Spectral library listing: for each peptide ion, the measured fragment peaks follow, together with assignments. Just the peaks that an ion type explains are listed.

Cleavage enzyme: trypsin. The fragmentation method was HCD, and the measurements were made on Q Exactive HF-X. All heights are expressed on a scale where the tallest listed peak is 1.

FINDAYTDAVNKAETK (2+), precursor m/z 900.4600
120.083, 0.377 imm F
129.104, 0.136 y1-18
130.088, 0.052 y1-17
136.077, 0.057 imm Y
147.114, 0.155 y1
228.136, 0.044 int(IN)
230.080, 0.190 int(ND)
230.152, 0.067 y2-18
233.168, 1.000 a2
243.148, 0.042 int(NK)
248.164, 0.394 y2
261.163, 0.448 b2
301.118, 0.377 int(NDA)
343.164, 0.080 int(IND)
350.140, 0.030 int(DAY)
359.197, 0.085 y3-18
375.208, 0.169 b3
377.207, 0.102 y3
414.203, 0.043 int(INDA)
448.247, 0.199 y4
464.183, 0.072 int(NDAY)
472.222, 0.032 b4-18
490.236, 0.286 b4
533.278, 0.105 a5
543.262, 0.041 b5-18
544.249, 0.084 b5-17
561.272, 0.183 b5
576.340, 0.101 y5
620.319, 0.039 y11^2
655.841, 0.102 y12^2
690.387, 0.265 y6
696.345, 0.035 a6
707.317, 0.044 b6-17
713.359, 0.058 y13^2
724.333, 0.059 b6
761.866, 0.078 y14-17^2
770.378, 0.335 y14^2
770.879, 0.446 y14^2 M+1
789.457, 0.104 y7
826.920, 0.087 y15^2
860.494, 0.233 y8
891.446, 0.068 prec-18^2
891.950, 0.144 prec-17^2
975.521, 0.285 y9
1011.457, 0.034 b9
1058.560, 0.047 y10-18
1076.571, 0.603 y10
1221.620, 0.038 y11-18
1222.617, 0.039 y11-17
1239.638, 0.490 y11
1310.668, 0.164 y12
1423.692, 0.037 b13
1425.705, 0.109 y13
1426.707, 0.114 y13 M+1
1522.722, 0.045 y14-17
1539.748, 0.188 y14
1552.750, 0.069 b14
1553.754, 0.089 b14 M+1
Chance of being right: 99%

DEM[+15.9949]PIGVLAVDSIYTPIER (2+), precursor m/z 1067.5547
136.078, 0.112 imm Y
175.121, 0.214 y1
183.151, 0.330 int(PI-28)
185.131, 0.075 int(LA)
211.147, 0.124 int(PI)
215.141, 0.086 int(IE-28)
243.136, 0.093 int(IE)
268.169, 0.680 int(PIG)
358.182, 0.135 int(M[+15.9949]PI)
367.240, 0.291 int(PIGV)
374.106, 0.170 b3-18
392.117, 0.780 b3
480.324, 0.498 int(PIGVL)
489.171, 0.098 b4
514.305, 0.961 y4
551.361, 0.135 int(PIGVLA)
574.261, 0.158 a5
602.256, 0.198 b5
615.354, 0.410 y5
659.276, 0.178 b6
694.348, 0.161 b7-64
758.348, 0.431 b7
778.419, 0.547 y6
871.435, 0.172 b8
872.000, 0.323 y16^2
891.507, 0.142 y7
942.473, 0.144 b9
978.538, 0.559 y8
1035.554, 0.180 prec-64^2
1058.552, 0.249 prec-18^2
1093.564, 0.888 y9
1192.633, 0.664 y10
1263.673, 0.865 y11
1376.758, 1.000 y12
1475.827, 0.186 y13
1532.851, 0.732 y14
1742.996, 0.298 y16
Chance of being right: 99%

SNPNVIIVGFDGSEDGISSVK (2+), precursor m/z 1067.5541
120.082, 0.035 imm F
129.104, 0.053 y1-18
130.088, 0.036 y1-17
147.114, 0.090 y1
184.110, 0.047 int(NP-28)
199.183, 0.061 int(II-28)
202.084, 0.141 b2
212.106, 0.558 int(NP)
227.178, 0.050 int(II)
246.185, 0.055 y2
311.175, 0.812 int(PNV)
333.218, 0.051 y3
395.174, 0.052 b4-18
396.156, 0.115 b4-17
413.183, 0.246 b4
420.251, 0.235 y4
424.261, 0.500 int(PNVI)
425.217, 0.038 int(NPNV)
484.259, 0.140 a5
494.242, 0.241 b5-18
495.227, 0.252 b5-17
512.253, 0.725 b5
537.346, 0.285 int(PNVII)
597.346, 0.061 a6
607.327, 0.238 b6-18
608.317, 0.207 b6-17
625.338, 0.365 b6
636.415, 0.111 int(PNVIIV)
705.390, 0.095 y7
720.411, 0.105 b7-18
721.402, 0.127 b7-17
738.422, 0.226 b7
819.489, 0.044 b8-18
820.471, 0.063 b8-17
834.431, 0.043 y8
837.496, 0.142 b8
894.514, 0.040 b9
921.472, 0.044 y9
967.013, 0.063 y19^2
967.513, 0.095 y19^2 M+1
978.485, 0.334 y10
1093.513, 0.207 y11
1240.586, 0.209 y12
1297.607, 1.000 y13
1378.660, 0.092 y14-18
1379.661, 0.142 y14-17
1396.676, 0.623 y14
1509.765, 0.470 y15
1622.848, 0.310 y16
1721.914, 0.042 y17
Chance of being right: 99%

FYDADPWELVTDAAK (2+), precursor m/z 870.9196
120.082, 0.628 imm F
129.104, 0.063 y1-18
130.088, 0.029 y1-17
136.077, 0.409 imm Y
147.115, 0.064 y1
185.167, 0.033 int(LV-28)
187.074, 0.051 int(DA)
201.125, 0.026 y2-17
213.089, 0.048 int(DP)
213.162, 0.037 int(LV)
218.152, 0.046 y2
251.105, 0.144 int(YD-28)
258.112, 0.028 int(DAA)
279.100, 0.203 int(YD)
283.147, 1.000 a2
289.193, 0.053 y3
302.102, 0.085 int(DAD)
311.143, 0.310 b2
314.212, 0.026 int(LVT)
350.138, 0.108 int(YDA)
399.158, 0.028 int(DADP)
404.218, 0.033 y4
413.187, 0.100 int(PWE)
426.171, 0.505 b3
465.167, 0.130 int(YDAD)
469.214, 0.028 a4
497.209, 0.061 b4
505.268, 0.224 y5
526.272, 0.086 int(PWEL)
565.305, 0.178 y10^2
584.243, 0.026 a5
604.337, 0.160 y6
612.235, 0.148 b5
625.345, 0.065 int(PWELV)
717.423, 0.151 y7
846.468, 0.122 y8
1032.550, 0.094 y9
1111.586, 0.030 y10-18
1129.603, 0.894 y10
1244.628, 0.200 y11
1315.672, 0.094 y12
1430.697, 0.203 y13
Chance of being right: 99%

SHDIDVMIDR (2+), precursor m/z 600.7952
104.055, 0.029 imm M
110.073, 0.310 imm H
175.121, 0.289 y1
197.106, 0.178 a2
201.125, 0.067 int(DI-28)
207.090, 0.062 b2-18
225.101, 1.000 b2
229.121, 0.129 int(DI)
253.096, 0.071 int(HD)
273.123, 0.034 y2-17
290.150, 0.034 y2
322.118, 0.074 b3-18
340.127, 0.398 b3
403.234, 0.030 y3
425.216, 0.037 a4
443.216, 0.026 int(DIDV)
453.213, 0.055 b4
534.274, 0.097 y4
557.279, 0.233 y9^2
568.241, 0.077 b5
633.348, 0.244 y5
667.314, 0.057 b6
748.375, 0.295 y6
798.353, 0.028 b7
861.462, 0.338 y7
976.489, 0.855 y8
Chance of being right: 99%